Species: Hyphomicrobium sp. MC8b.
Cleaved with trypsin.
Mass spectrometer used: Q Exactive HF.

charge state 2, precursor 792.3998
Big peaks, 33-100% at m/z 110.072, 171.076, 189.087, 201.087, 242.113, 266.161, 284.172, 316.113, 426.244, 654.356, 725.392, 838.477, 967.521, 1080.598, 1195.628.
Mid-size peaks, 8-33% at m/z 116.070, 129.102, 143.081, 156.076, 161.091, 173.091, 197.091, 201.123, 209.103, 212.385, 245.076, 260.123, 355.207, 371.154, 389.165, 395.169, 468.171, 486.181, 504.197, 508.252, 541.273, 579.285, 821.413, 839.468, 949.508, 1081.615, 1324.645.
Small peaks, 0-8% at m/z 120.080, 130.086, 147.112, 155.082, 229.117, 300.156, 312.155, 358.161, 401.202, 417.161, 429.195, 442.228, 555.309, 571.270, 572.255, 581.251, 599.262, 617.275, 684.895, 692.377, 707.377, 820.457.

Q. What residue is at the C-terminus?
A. The residue is lysine (K).

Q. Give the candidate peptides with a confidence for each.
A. {"STAEDIELALDAAHK": "very high"}

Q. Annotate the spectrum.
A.
| m/z | ion |
|---|---|
| 967.521 | y9 |
| 242.113 | b3-H2O |
| 171.076 | b2-H2O |
| 838.477 | y8 |
| 316.113 | internal-AED |
| 284.172 | y2 |
| 725.392 | y7 |
| 1195.628 | y11 |
| 201.087 | internal-AE |
| 426.244 | y4 |
| 266.161 | y2-H2O |
| 110.072 | imm H |
| 654.356 | y6 |
| 1080.598 | y10 |
| 189.087 | b2 |
| 541.273 | y5 |
| 504.197 | b5 |
| 355.207 | y3 |
| 173.091 | internal-TA |
| 949.508 | y9-H2O |
| 161.091 | a2 |
| 486.181 | b5-H2O |
| 245.076 | internal-ED |
| 260.123 | b3 |
| 143.081 | internal-AA |
| 201.123 | internal-DI-CO |
| 129.102 | y1-H2O |
| 389.165 | b4 |
| 371.154 | b4-H2O |
| 395.169 | internal-DAAH |
| 209.103 | internal-AH |
| 147.112 | y1 |
| 358.161 | internal-EDI |
| 617.275 | b6 |
| 707.377 | y7-H2O |
| 229.117 | internal-DI |
| 429.195 | internal-AEDI |
| 417.161 | internal-TAED |
| 300.156 | internal-ALD |
| 599.262 | b6-H2O |
| 130.086 | y1-NH3 |
| 155.082 | internal-TA-H2O |